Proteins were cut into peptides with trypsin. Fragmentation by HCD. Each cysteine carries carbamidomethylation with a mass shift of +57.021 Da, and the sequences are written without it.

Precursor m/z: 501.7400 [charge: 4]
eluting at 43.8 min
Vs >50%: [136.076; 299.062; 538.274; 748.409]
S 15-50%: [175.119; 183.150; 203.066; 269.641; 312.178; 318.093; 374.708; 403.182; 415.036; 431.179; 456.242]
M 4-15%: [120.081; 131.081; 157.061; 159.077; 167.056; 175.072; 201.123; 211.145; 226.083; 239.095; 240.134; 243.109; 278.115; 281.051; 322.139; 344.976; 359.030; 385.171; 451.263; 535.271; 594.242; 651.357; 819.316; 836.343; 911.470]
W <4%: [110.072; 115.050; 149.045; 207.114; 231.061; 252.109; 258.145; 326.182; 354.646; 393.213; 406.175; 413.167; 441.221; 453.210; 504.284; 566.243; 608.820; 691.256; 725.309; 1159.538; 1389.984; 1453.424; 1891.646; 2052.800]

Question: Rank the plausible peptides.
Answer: SDDIYNQVSAYPLPEHR
Estimated confidence: high

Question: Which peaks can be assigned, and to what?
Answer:
110.07 → H immonium
131.08 → int. SA-CO
136.08 → Y immonium
159.08 → int. SA
175.07 → a2
175.12 → y1
183.15 → int. PL-CO
203.07 → b2
211.15 → int. PL
231.06 → int. DD
240.13 → int. VSA-H2O
243.11 → int. NQ
258.15 → int. VSA
269.64 → y4++
278.12 → int. YN
312.18 → y2
318.09 → b3
322.14 → int. SAY
326.18 → y5++
374.71 → y6++
403.18 → a4
406.18 → int. YNQ
413.17 → b4-H2O
431.18 → b4
441.22 → y3
456.24 → y7++
535.27 → y9++
538.27 → y4
566.24 → a5
594.24 → b5
651.36 → y5
691.26 → b6-NH3
748.41 → y6
819.32 → b7-NH3
836.34 → b7
911.47 → y7

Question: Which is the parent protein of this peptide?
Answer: WASH complex subunit 5 (WASHC5, Q12768), residues 231 to 247.